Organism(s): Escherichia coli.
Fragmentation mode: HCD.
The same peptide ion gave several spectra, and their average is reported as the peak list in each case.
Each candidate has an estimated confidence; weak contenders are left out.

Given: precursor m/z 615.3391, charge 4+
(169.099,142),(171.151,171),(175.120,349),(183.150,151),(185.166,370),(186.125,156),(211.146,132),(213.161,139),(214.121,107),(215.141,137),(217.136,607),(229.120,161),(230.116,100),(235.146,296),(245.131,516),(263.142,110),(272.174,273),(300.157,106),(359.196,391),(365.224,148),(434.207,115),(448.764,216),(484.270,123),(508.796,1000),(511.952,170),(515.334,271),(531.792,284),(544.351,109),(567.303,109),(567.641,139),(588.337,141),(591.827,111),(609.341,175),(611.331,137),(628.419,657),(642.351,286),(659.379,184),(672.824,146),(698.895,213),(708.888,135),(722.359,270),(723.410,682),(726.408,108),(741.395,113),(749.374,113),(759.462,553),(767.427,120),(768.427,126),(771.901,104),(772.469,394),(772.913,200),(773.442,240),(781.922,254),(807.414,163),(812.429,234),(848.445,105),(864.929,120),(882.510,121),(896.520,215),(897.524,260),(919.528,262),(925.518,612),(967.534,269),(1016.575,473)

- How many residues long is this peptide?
  It has 21 residues.

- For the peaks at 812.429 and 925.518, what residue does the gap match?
  They sit 113.089 apart, and that matches leucine or isoleucine (L/I) (residue mass 113.084).

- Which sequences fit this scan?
  LIAR[+43.0058]DEALHLTGTQHMLNLLR
Confidence: 0.99

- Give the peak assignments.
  {"175.120": "y1", "515.334": "y4", "628.419": "y5", "759.462": "y6", "896.520": "y7", "448.764": "y7²⁺", "591.827": "y10²⁺", "642.351": "y11²⁺", "698.895": "y12²⁺", "767.427": "y13²⁺", "511.952": "y13³⁺", "741.395": "b6", "812.429": "b7", "925.518": "b8", "531.792": "b9²⁺", "588.337": "b10²⁺", "781.922": "b14²⁺", "567.303": "b15³⁺", "708.888": "b13-H2O²⁺", "772.913": "b14-H2O²⁺", "897.524": "a8", "567.641": "b15³⁺+i"}

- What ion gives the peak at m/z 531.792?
  The ion observed at m/z 531.792 is b9²⁺. It represents the first 9 residues (LIARDEALH), charge 2+.